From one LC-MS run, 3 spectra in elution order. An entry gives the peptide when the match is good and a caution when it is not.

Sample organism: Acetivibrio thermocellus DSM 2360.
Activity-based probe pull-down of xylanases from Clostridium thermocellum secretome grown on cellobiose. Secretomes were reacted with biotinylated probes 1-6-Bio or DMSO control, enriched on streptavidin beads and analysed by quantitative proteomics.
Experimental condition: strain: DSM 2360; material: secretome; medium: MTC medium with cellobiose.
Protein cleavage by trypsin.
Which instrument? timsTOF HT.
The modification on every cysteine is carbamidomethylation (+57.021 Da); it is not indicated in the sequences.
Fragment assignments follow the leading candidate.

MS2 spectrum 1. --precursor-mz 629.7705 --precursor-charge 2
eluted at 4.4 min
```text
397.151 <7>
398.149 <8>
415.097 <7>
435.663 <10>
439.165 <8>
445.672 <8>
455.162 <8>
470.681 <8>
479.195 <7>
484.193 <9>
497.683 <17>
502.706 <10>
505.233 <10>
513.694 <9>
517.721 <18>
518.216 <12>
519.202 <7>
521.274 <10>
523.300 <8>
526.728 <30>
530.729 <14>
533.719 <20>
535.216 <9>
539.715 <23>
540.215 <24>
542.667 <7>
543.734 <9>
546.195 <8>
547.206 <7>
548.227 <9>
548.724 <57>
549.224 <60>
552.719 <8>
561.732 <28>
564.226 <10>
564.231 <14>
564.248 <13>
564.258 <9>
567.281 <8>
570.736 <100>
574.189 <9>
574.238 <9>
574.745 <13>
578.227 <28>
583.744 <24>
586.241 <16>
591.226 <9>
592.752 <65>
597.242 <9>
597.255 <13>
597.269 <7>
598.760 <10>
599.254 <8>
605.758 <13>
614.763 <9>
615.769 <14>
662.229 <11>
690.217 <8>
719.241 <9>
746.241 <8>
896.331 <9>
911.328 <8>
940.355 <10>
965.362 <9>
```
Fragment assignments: none made
Likeliest peptide: none found

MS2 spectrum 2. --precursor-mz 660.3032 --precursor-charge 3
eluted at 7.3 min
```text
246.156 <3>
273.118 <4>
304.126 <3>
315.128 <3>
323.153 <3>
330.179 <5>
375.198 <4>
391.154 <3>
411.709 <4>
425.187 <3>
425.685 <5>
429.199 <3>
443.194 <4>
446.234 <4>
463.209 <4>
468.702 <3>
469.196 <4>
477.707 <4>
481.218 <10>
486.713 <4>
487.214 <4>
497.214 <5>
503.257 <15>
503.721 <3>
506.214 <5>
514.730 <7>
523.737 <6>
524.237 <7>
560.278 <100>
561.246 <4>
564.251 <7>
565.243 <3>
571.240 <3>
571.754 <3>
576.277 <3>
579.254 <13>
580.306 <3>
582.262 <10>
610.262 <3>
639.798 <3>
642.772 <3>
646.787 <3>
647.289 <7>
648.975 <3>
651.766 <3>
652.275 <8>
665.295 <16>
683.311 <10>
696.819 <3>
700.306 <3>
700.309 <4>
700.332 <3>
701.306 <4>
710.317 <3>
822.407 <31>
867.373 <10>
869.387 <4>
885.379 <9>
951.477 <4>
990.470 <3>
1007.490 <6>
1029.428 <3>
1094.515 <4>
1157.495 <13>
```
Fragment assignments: none made
Likeliest peptide: unidentified

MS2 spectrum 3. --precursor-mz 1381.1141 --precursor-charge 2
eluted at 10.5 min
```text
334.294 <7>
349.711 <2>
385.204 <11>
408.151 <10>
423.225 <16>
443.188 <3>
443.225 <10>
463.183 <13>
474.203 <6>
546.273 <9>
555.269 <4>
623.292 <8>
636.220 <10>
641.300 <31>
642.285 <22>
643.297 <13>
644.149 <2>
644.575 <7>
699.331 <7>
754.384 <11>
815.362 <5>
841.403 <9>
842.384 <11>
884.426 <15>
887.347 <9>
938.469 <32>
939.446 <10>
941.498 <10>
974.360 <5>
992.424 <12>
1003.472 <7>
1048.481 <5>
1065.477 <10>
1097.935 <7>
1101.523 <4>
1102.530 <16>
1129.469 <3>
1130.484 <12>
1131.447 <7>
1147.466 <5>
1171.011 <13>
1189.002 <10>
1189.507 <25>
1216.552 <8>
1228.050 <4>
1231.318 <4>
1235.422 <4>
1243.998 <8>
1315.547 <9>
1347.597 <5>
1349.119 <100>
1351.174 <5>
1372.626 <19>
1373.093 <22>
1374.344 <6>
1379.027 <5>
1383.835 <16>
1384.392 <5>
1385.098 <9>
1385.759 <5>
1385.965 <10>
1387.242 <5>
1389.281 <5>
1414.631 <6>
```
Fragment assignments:
423.225,y3
641.300,y5
754.384,y6
841.403,y7
938.469,y8
1101.523,y9
1216.552,y10
1347.597,y11
1189.002,y20 2+
385.204,b4
992.424,b10
1129.469,b11
1315.547,b12
1414.631,b13
623.292,y5-H2O
555.269,b6-H2O
1065.477,b11-CH4SO
463.183,int. DYPS
1189.507,y20 2+ isotope
Likeliest peptide: GLVDGMGM[+15.9949]QSHWVMDYPSISMFEK (confidence 0.60); GLVDGM[+15.9949]GMQSHWVMDYPSISMFEK (confidence 0.40)